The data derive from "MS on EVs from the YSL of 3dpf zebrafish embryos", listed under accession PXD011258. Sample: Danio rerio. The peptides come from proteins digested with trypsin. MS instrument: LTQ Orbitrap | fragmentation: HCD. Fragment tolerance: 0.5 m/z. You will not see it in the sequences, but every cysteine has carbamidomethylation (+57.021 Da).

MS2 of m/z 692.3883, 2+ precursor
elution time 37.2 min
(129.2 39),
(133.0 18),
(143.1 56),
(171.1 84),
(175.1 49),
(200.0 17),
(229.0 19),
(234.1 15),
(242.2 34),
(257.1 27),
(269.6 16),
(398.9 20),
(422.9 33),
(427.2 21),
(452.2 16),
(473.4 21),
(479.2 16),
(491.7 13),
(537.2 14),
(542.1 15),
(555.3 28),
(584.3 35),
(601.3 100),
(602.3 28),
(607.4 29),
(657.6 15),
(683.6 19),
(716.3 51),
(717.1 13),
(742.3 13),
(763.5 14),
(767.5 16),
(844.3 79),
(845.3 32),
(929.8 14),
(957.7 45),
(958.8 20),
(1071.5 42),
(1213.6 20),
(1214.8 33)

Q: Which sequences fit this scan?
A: AVAANIKDQGLQR 99%

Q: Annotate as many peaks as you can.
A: [(175.1, "y1"), (473.4, "y4"), (601.3, "y5"), (716.3, "y6"), (844.3, "y7"), (422.9, "y7^2"), (957.7, "y8"), (479.2, "y8^2"), (1071.5, "y9"), (1213.6, "y11"), (607.4, "y11^2"), (171.1, "b2"), (242.2, "b3"), (427.2, "b5"), (584.3, "y5-NH3"), (143.1, "a2"), (683.6, "precursor-H2O^2"), (602.3, "y5 iso1"), (717.1, "y6 iso1"), (845.3, "y7 iso1"), (958.8, "y8 iso1")]